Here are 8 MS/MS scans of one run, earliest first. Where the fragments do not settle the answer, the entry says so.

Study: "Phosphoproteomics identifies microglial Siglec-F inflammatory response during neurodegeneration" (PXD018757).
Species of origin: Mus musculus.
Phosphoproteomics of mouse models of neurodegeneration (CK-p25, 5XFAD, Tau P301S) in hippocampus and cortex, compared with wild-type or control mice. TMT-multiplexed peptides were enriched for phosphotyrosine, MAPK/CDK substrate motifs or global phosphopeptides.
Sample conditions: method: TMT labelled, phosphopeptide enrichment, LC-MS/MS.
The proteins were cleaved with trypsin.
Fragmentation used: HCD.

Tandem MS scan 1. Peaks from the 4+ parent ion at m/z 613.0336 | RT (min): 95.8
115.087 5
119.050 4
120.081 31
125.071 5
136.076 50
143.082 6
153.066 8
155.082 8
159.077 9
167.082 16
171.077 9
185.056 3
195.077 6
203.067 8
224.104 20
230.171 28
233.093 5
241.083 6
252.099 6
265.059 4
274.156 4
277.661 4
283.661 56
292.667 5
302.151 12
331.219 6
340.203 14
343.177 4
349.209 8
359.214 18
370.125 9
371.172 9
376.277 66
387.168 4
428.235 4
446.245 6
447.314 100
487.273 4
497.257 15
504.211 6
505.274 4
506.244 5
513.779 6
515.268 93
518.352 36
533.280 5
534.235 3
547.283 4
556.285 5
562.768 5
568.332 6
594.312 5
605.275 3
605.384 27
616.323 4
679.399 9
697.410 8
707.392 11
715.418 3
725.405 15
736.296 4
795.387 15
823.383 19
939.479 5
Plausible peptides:
* (+229.16)-ESS(+79.97)PLYS(+79.97)PGFSDSTSAAK(+229.16) [75%]
* (+229.16)-ESS(+79.97)PLY(+79.97)SPGFSDSTSAAK(+229.16) [5%]
* something else [20%]
Positional isomers that this scan does not fully resolve.
Peaks accounted for for the leading candidate: int AA-CO (115.087) | imm. F (120.081) | imm. Y (136.076) | int AA (143.082) | int PG (155.082) | int SA (159.077) | int SD-H2O (185.056) | int SD (203.067) | intact tag (230.171) | int S(+79.97)P (265.059) | int PGF (302.151) | a1 (331.219) | b1 (359.214) | y1 (376.277) | b2-H2O (428.235) | b2 (446.245) | y2 (447.314) | int PGFSD (504.211) | b3-H3PO4 (515.268) | y3 (518.352) | y4 (605.384) | b5-H3PO4 (725.405) | a5 (795.387) | b5 (823.383)

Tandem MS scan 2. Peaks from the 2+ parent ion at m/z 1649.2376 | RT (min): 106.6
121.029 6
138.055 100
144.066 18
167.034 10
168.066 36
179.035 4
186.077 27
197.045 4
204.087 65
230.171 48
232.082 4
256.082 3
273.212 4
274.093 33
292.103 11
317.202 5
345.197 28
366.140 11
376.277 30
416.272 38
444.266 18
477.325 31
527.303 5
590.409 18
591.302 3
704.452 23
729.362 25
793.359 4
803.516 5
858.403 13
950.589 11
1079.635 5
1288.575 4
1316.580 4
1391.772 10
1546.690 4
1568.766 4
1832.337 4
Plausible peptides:
* (+229.16)-DVM(+15.99)SDETNNEETES(+79.97)PSQEFVNITK(+229.16) [70%]
* (+229.16)-DVM(+15.99)SDET(+79.97)NNEETESPSQEFVNITK(+229.16) [15%]
* (+229.16)-DVM(+15.99)SDETNNEET(+79.97)ESPSQEFVNITK(+229.16) [10%]
Positional isomers that this scan does not fully resolve.
Peaks accounted for for the leading candidate: intact tag (230.171) | a1 (317.202) | b1 (345.197) | y1 (376.277) | a2 (416.272) | b2 (444.266) | y2 (477.325) | b3-CH4SO (527.303) | y3 (590.409) | b3 (591.302) | y4 (704.452) | b5-CH4SO (729.362) | b5 (793.359) | y5 (803.516) | b6-CH4SO (858.403) | y6 (950.589) | y7 (1079.635) | b10-CH4SO (1316.580) | y10 (1391.772)

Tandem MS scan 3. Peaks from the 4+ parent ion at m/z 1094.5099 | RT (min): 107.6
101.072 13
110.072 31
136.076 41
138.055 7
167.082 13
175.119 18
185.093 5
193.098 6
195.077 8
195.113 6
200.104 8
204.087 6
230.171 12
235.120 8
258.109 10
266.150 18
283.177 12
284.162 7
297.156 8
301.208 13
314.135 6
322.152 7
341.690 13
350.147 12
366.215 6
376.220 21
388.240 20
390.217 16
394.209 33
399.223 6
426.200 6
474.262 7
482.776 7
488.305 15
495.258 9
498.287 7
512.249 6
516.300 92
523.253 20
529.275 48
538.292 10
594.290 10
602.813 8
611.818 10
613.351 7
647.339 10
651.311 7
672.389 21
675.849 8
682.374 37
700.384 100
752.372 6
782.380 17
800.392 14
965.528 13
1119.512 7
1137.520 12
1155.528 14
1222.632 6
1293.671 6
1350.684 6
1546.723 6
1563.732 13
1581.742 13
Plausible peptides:
* (+229.16)-ASQPSPPAQEAGYSTLAQSYT(+79.97)PDHPSELPEEPSSPQER [35%]
* (+229.16)-ASQPSPPAQEAGYSTLAQS(+79.97)YTPDHPSELPEEPSSPQER [15%]
* (+229.16)-ASQPSPPAQEAGYS(+79.97)TLAQSYTPDHPSELPEEPSSPQER [10%]
* (+229.16)-ASQPSPPAQEAGYSTLAQSY(+79.97)TPDHPSELPEEPSSPQER [10%]
* something else [30%]
Positional isomers that this scan does not fully resolve.
Peaks accounted for for the leading candidate: imm. Q (101.072) | imm. H (110.072) | imm. Y (136.076) | int PS-H2O (167.082) | y1 (175.119) | int PS (185.093) | int PP (195.113) | int AQ (200.104) | intact tag (230.171) | int HP (235.120) | int QE (258.109) | int PPA (266.150) | int PAQ (297.156) | b1 (301.208) | int PSE (314.135) | int HPS (322.152) | int PDH (350.147) | b2 (388.240) | int PPAQ (394.209) | int PAQE (426.200) | a3 (488.305) | b3-H2O (498.287) | y4-NH3 (512.249) | b3 (516.300) | int PPAQE (523.253) | y4 (529.275) | int PPAQEA (594.290) | b4 (613.351) | a5 (672.389) | b5-H2O (682.374) | b5 (700.384) | y7-H2O (782.380) | y7 (800.392) | b8 (965.528) | y10-H2O (1137.520) | y10 (1155.528) | b10 (1222.632) | b11 (1293.671) | b12 (1350.684) | y14-H2O (1563.732) | y14 (1581.742)

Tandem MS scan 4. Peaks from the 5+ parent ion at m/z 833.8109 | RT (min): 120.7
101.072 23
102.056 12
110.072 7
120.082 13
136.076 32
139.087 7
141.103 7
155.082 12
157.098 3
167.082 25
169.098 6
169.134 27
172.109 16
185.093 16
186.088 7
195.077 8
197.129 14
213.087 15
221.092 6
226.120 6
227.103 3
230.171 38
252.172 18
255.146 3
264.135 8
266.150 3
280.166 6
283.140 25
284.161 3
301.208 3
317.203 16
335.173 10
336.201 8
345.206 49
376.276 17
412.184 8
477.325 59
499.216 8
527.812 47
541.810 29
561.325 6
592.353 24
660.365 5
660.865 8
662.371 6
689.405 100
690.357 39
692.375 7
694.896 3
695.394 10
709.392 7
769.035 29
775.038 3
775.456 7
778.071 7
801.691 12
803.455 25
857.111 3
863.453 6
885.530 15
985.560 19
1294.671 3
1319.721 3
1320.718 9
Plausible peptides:
* (+229.16)-SPFEIIS(+79.97)PPAS(+79.97)PPEM(+15.99)TGQRVPSAPGQESPVPDTK(+229.16) [55%]
* (+229.16)-SPFEIIS(+79.97)PPASPPEM(+15.99)TGQRVPSAPGQES(+79.97)PVPDTK(+229.16) [15%]
* (+229.16)-SPFEIIS(+79.97)PPASPPEM(+15.99)TGQRVPS(+79.97)APGQESPVPDTK(+229.16) [10%]
* (+229.16)-SPFEIIS(+79.97)PPASPPEM(+15.99)T(+79.97)GQRVPSAPGQESPVPDTK(+229.16) [5%]
Positional isomers that this scan does not fully resolve.
Peaks accounted for for the leading candidate: imm. Q (101.072) | imm. E (102.056) | imm. F (120.082) | int PA-CO (141.103) | int PG (155.082) | int PS-CO (157.098) | int PS-H2O (167.082) | int PA (169.098) | int VP-CO (169.134) | int PS (185.093) | int GQ (186.088) | int VP (197.129) | int PD (213.087) | int APG (226.120) | int PE (227.103) | intact tag (230.171) | int PPA (266.150) | int PGQ (283.140) | int VPS (284.161) | b1 (317.203) | y4-H2O++ (336.201) | y4++ (345.206) | y1 (376.276) | int PGQE (412.184) | y2 (477.325) | int PGQES (499.216) | b3 (561.325) | y3 (592.353) | y4 (689.405) | y11++ (692.375) | a5 (775.456) | b5 (803.455) | y6 (885.530) | b7-H3PO4 (985.560)

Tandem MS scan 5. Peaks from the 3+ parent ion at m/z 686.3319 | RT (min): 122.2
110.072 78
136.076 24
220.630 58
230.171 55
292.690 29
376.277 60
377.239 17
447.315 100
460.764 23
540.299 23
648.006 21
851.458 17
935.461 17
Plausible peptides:
* (+229.16)-FYYS(+79.97)SGSSSPTHAK(+229.16) [20%]
* (+229.16)-FYYSSGSSS(+79.97)PTHAK(+229.16) [15%]
* (+229.16)-FYYSS(+79.97)GSSSPTHAK(+229.16) [15%]
* (+229.16)-FYYSSGS(+79.97)SSPTHAK(+229.16) [10%]
* something else [40%]
Positional isomers that this scan does not fully resolve.
Peaks accounted for for the leading candidate: imm. H (110.072) | imm. Y (136.076) | intact tag (230.171) | y3++ (292.690) | y1 (376.277) | b1 (377.239) | y2 (447.315) | b2 (540.299)

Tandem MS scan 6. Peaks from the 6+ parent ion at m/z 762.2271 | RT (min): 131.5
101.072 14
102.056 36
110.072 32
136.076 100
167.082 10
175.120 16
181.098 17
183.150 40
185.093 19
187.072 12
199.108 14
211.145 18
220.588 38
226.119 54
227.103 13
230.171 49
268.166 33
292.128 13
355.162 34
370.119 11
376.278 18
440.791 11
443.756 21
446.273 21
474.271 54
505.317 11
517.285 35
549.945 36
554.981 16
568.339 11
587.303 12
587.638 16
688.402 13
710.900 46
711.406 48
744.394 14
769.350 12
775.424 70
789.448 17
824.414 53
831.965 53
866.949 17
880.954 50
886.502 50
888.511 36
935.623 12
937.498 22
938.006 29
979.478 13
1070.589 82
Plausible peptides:
* (+229.16)-GVHK(+229.16)EGS(+79.97)LGDELLPLGYAEPEPQEGASAGAPSPTLELASR [90%]
Mass error: +6.6 ppm; Explained intensity: 83%
Peaks accounted for: imm. Q (101.072) | imm. E (102.056) | imm. H (110.072) | imm. Y (136.076) | int PS-H2O (167.082) | y1 (175.120) | int PT-H2O (181.098) | int LP-CO (183.150) | int PS (185.093) | int EG (187.072) | int PT (199.108) | int LP (211.145) | int PQ (226.119) | int EP (227.103) | intact tag (230.171) | int PLG (268.166) | int GYA (292.128) | int EPQ (355.162) | b4++ (440.791) | y8++ (443.756) | y4 (446.273) | b5++ (505.317) | b11+++ (549.945) | b7-H3PO4++ (568.339) | b12+++ (587.638) | y6 (688.402) | b10-H3PO4++ (710.900) | b10-H3PO4++ isotope (711.406) | b11-H3PO4++ (775.424) | y7 (789.448) | b11++ (824.414) | b12-H3PO4++ (831.965) | b12++ (880.954) | y8 (886.502) | b13-H3PO4++ (888.511) | b13++ (937.498) | b13++ isotope (938.006) | y10 (1070.589)

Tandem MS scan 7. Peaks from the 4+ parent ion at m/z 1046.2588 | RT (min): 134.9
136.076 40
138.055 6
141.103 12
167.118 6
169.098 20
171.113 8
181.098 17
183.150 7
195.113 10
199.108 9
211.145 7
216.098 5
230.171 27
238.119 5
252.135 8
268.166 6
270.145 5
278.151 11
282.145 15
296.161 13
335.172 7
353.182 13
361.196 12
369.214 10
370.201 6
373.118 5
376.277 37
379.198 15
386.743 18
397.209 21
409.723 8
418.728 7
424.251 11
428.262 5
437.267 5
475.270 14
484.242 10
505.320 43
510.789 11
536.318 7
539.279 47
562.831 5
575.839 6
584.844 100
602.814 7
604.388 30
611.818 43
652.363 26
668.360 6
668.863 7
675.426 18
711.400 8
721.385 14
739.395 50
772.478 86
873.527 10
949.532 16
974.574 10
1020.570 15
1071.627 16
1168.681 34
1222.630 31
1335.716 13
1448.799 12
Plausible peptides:
* (+229.16)-GHDLSPLASDILTNTS(+79.97)GSMDEGDDYLPPTTPAVEK(+229.16) [30%]
* (+229.16)-GHDLSPLASDILTNTSGS(+79.97)MDEGDDYLPPTTPAVEK(+229.16) [25%]
* (+229.16)-GHDLSPLASDILT(+79.97)NTSGSMDEGDDYLPPTTPAVEK(+229.16) [20%]
* (+229.16)-GHDLSPLASDILTNT(+79.97)SGSMDEGDDYLPPTTPAVEK(+229.16) [20%]
Positional isomers that this scan does not fully resolve.
Peaks accounted for for the leading candidate: imm. Y (136.076) | int PA-CO (141.103) | int PP-CO (167.118) | int PA (169.098) | int AV (171.113) | int PT-H2O (181.098) | int PL-CO (183.150) | int PP (195.113) | int PT (199.108) | int PL (211.145) | int TN (216.098) | intact tag (230.171) | int PAV (268.166) | b3++ (270.145) | int PPT-H2O (278.151) | int PPT (296.161) | b5-H2O++ (361.196) | int SPLA (369.214) | b5++ (370.201) | y1 (376.277) | y5++ (386.743) | int PPTT (397.209) | b6-H2O++ (409.723) | b6++ (418.728) | b2 (424.251) | y6-H2O++ (428.262) | y6++ (437.267) | b7++ (475.270) | int PLASD (484.242) | y2 (505.320) | b8++ (510.789) | y8++ (536.318) | b3 (539.279) | y9-H2O++ (575.839) | y9++ (584.844) | b10-H2O++ (602.814) | y3 (604.388) | b10++ (611.818) | b4 (652.363) | b11++ (668.360) | b11++ isotope (668.863) | y4 (675.426) | a5 (711.400) | b5-H2O (721.385) | b5 (739.395) | y5 (772.478) | y6 (873.527) | b7 (949.532) | y7 (974.574) | b8 (1020.570) | y8 (1071.627) | y9 (1168.681) | b10 (1222.630) | b11 (1335.716) | b12 (1448.799)

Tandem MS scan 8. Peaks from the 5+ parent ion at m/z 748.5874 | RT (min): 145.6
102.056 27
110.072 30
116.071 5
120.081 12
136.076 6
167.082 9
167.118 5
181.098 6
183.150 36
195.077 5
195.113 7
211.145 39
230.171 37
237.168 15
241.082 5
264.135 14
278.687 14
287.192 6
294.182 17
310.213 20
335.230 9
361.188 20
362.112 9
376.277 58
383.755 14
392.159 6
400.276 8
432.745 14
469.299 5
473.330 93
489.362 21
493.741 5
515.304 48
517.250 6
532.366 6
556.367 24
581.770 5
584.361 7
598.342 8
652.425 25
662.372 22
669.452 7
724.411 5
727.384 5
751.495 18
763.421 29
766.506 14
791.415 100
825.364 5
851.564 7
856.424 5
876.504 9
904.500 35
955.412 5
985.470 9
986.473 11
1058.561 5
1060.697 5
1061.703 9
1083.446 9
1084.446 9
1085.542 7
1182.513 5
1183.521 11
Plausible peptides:
* (+229.16)-GLDFEIPPPSPPLNLHELSGPAEGT(+79.97)PLT(+79.97)PK(+229.16) [45%]
* (+229.16)-GLDFEIPPPS(+79.97)PPLNLHELSGPAEGTPLT(+79.97)PK(+229.16) [35%]
* (+229.16)-GLDFEIPPPSPPLNLHELS(+79.97)GPAEGTPLT(+79.97)PK(+229.16) [10%]
Positional isomers that this scan does not fully resolve.
Peaks accounted for for the leading candidate: imm. E (102.056) | imm. H (110.072) | imm. F (120.081) | int PP-CO (167.118) | int IP-CO (183.150) | int PP (195.113) | int IP (211.145) | intact tag (230.171) | y2++ (237.168) | y3-H3PO4++ (278.687) | b1 (287.192) | y4-H3PO4++ (335.230) | y1 (376.277) | y5-H3PO4++ (383.755) | int T(+79.97)PL (392.159) | b2 (400.276) | y5++ (432.745) | y2 (473.330) | b3 (515.304) | y3-H3PO4 (556.367) | b4 (662.372) | y4-H3PO4 (669.452) | a5 (763.421) | y5-H3PO4 (766.506) | b5 (791.415) | a6 (876.504) | b6 (904.500)